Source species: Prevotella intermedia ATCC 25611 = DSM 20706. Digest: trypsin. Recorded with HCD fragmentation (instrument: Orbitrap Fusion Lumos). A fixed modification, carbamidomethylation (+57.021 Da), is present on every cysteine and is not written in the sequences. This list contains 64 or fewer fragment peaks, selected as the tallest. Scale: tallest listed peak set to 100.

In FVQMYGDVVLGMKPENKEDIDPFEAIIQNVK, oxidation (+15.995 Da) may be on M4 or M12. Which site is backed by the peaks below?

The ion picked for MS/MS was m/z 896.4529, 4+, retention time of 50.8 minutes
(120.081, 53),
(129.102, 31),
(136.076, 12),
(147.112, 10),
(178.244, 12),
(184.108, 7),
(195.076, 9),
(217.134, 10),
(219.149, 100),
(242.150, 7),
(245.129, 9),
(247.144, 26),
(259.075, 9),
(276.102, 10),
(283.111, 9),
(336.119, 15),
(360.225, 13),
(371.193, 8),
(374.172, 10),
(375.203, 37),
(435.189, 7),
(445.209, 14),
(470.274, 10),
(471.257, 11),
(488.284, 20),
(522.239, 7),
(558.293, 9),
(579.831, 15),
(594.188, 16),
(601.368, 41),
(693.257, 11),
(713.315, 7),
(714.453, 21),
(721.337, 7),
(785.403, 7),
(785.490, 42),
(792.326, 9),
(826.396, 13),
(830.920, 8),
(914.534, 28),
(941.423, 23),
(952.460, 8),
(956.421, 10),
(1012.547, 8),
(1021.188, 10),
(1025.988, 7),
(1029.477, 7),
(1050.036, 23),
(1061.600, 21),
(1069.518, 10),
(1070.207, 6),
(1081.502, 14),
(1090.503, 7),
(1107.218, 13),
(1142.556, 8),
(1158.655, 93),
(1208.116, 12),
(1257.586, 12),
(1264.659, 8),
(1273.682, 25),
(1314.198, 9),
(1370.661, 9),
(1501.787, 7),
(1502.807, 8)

The modified residue is M4: FVQM[+15.9949]YGDVVLGMKPENKEDIDPFEAIIQNVK. Judged by b8 at 956.421, y27³⁺ at 1021.188 and y21²⁺ at 1208.116, the fit is to M4 and not to M12.

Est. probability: 99%
Fragment annotation: immonium F = 120.08, y1-H2O = 129.10, immonium Y = 136.08, y1 = 147.11, PF-CO internal = 217.13, a2 = 219.15, IQ internal = 242.15, PF internal = 245.13, b2 = 247.14, QM[+15.9949] internal = 276.10, YGD internal = 336.12, y3 = 360.23, GDVV internal = 371.19, PFE internal = 374.17, b3 = 375.20, YGDV internal = 435.19, PFEA internal = 445.21, y4-H2O = 470.27, y4-NH3 = 471.26, y4 = 488.28, b4 = 522.24, PFEAI internal = 558.29, y10²⁺ = 579.83, y5 = 601.37, PENKED internal = 713.32, y6 = 714.45, y7 = 785.49, y8 = 914.53, b8 = 956.42, y27³⁺ = 1021.19, y18²⁺ = 1050.04, y9 = 1061.60, y28³⁺ = 1070.21, b19-NH3²⁺ = 1090.50, y10 = 1158.66, y21²⁺ = 1208.12, y22²⁺ = 1264.66, y11 = 1273.68, y23²⁺ = 1314.20, y13 = 1501.79